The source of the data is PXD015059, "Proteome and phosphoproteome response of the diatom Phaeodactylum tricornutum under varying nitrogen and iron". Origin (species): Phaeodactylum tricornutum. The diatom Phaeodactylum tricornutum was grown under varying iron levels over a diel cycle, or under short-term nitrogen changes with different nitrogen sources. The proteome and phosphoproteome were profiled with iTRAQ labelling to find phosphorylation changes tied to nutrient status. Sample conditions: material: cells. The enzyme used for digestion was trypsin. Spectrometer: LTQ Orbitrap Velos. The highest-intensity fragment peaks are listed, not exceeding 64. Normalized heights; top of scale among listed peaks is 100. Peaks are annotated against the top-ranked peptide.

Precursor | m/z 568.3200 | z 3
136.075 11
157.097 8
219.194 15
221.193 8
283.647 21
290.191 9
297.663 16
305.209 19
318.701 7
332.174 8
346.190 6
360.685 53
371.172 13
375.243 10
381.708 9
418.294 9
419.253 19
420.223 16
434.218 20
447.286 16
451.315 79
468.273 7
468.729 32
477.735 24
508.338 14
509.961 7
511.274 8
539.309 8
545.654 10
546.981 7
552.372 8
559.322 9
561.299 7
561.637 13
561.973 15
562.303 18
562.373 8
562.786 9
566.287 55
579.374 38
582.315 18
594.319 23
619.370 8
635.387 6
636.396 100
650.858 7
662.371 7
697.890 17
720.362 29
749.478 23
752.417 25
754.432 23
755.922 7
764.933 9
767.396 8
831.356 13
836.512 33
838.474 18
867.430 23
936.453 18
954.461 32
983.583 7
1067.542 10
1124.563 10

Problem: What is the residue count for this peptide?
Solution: Its length is 10 residues.

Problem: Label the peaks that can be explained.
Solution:
451.315	y1 +K[iTRAQ8plex]
579.374	y2 +Q
290.191	y2^2
636.396	y3 +G
318.701	y3^2
749.478	y4 +L
375.243	y4^2
836.512	y5 +S
983.583	y6 +F
419.253	b1 +[iTRAQ8plex]-N
566.287	b2 +M[Oxidation]
720.362	b4 +PG
867.430	b5 +F
954.461	b6 +S
1067.542	b7 +L
1124.563	b8 +G
619.370	y3-NH3
936.453	b6-H2O
546.981	prec-CH4SO^3
305.209	tag ion

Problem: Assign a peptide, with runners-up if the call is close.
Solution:
1. [iTRAQ8plex]-NM[Oxidation]PGFSLGQK[iTRAQ8plex] (secure, 99%)